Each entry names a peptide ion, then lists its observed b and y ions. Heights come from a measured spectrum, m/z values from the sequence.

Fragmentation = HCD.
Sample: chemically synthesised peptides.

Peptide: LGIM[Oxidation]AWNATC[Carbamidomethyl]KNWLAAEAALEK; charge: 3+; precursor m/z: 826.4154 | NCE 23
• 431.232  14 b4
• 660.356  14 y6
• 688.826  14 b12²⁺
• 731.393  43 y7
• 781.866  43 b13²⁺
• 802.430  100 y8
• 838.427  43 y15²⁺
• 895.449  29 y16²⁺
• 915.515  57 y9
• 973.966  14 b17²⁺
• 988.488  43 y17²⁺
• 1024.007  29 y18²⁺
• 1097.525  57 y19²⁺

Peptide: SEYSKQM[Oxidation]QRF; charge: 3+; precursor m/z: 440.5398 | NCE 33
• 166.086  6 y1
• 217.082  65 b2
• 322.187  17 y2
• 363.174  2 y5²⁺
• 427.221  53 y6²⁺
• 450.246  28 y3
• 470.737  100 y7²⁺
• 552.269  77 y8²⁺
• 597.281  41 y4
• 616.790  5 y9²⁺
• 725.340  83 y5
• 853.435  21 y6
• 940.467  20 y7

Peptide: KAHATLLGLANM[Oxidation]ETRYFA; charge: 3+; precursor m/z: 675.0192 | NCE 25
• 237.123  33 y2
• 368.229  7 b7²⁺
• 396.740  20 b8²⁺
• 453.282  53 b9²⁺
• 467.210  7 y7²⁺
• 488.801  40 b10²⁺
• 524.232  20 y8²⁺
• 545.822  20 b11²⁺
• 556.288  13 y4
• 559.750  13 y9²⁺
• 619.340  27 b12²⁺
• 657.336  27 y5
• 683.861  13 b13²⁺
• 734.385  13 b14²⁺
• 735.451  13 b7
• 786.378  33 y6
• 792.473  33 b8
• 812.435  60 b15²⁺
• 893.967  100 b16²⁺
• 905.557  33 b9
• 933.413  13 y7
• 967.501  13 b17²⁺
• 976.594  27 b10
• 1047.456  27 y8
• 1118.494  13 y9

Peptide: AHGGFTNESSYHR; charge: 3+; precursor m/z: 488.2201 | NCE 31
• 156.593  4 y2²⁺
• 175.119  35 y1
• 209.103  66 b2
• 238.124  8 y3²⁺
• 266.125  7 b3
• 281.640  12 y4²⁺
• 286.135  2 b6²⁺
• 312.178  31 y2
• 323.146  8 b4
• 325.156  12 y5²⁺
• 343.156  1 b7²⁺
• 389.678  2 y6²⁺
• 407.678  5 b8²⁺
• 446.699  4 y7²⁺
• 470.215  31 b5
• 475.241  35 y3
• 497.223  7 y8²⁺
• 562.273  75 y4
• 570.757  2 y9²⁺
• 571.262  17 b6
• 599.268  1 y10²⁺
• 627.779  8 y11²⁺
• 649.305  100 y5
• 685.305  31 b7
• 778.348  30 y6
• 814.348  10 b8
• 892.391  19 y7
• 993.438  7 y8

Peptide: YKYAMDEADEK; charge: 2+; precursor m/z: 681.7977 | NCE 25
• 147.113  4 y1
• 276.155  15 y2
• 292.166  42 b2
• 455.229  14 b3
• 462.219  3 y4
• 526.266  6 b4
• 536.219  1 y9²⁺
• 591.262  7 y5
• 600.266  19 y10²⁺
• 657.307  4 b5
• 706.289  10 y6
• 772.333  3 b6
• 837.329  16 y7
• 901.376  2 b7
• 908.367  33 y8
• 972.413  1 b8
• 1071.430  100 y9
• 1087.440  16 b9
• 1216.483  3 b10

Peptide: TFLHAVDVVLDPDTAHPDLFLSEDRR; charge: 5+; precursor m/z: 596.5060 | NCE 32
• 166.114  21 y2²⁺
• 175.119  7 y1
• 223.627  3 y3²⁺
• 249.123  3 b2
• 331.220  11 y2
• 392.703  5 b7²⁺
• 416.551  3 y10³⁺
• 442.237  3 b8²⁺
• 446.247  1 y3
• 461.741  1 y7²⁺
• 462.237  7 y11³⁺
• 491.771  1 b9²⁺
• 499.266  7 b4
• 518.283  13 y8²⁺
• 519.599  9 y13³⁺
• 557.941  9 y14³⁺
• 570.303  14 b5
• 575.796  3 y9²⁺
• 590.292  100 y15³⁺
• 624.323  57 y10²⁺
• 628.634  18 y16³⁺
• 662.322  1 y5
• 666.329  3 y17³⁺
• 669.372  8 b6
• 692.852  29 y11²⁺
• 728.371  17 y12²⁺
• 778.894  27 y13²⁺
• 784.399  41 b7
• 836.408  20 y14²⁺
• 883.467  40 b8
• 884.934  27 y15²⁺
• 942.448  4 y16²⁺
• 982.536  12 b9
• 1035.558  3 y8
• 1247.638  2 y10

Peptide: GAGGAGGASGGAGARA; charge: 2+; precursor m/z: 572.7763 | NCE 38
• 129.066  12 b2
• 186.087  19 b3
• 243.109  25 b4
• 246.156  2 y2
• 314.146  10 b5
• 323.667  1 y8²⁺
• 371.167  4 b6
• 374.215  10 y4
• 445.252  5 y5
• 502.273  10 y6
• 528.253  1 b15²⁺
• 559.295  36 y7
• 646.327  70 y8
• 717.364  27 y9
• 774.385  41 y10
• 831.407  100 y11
• 902.444  18 y12
• 959.465  6 y13
• 1016.487  9 y14

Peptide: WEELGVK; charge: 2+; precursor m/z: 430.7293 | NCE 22
• 147.113  21 y1
• 246.181  4 y2
• 303.203  17 y3
• 316.129  33 b2
• 416.287  23 y4
• 445.172  6 b3
• 545.329  88 y5
• 558.256  1 b4
• 615.277  1 b5
• 674.372  100 y6
• 714.346  3 b6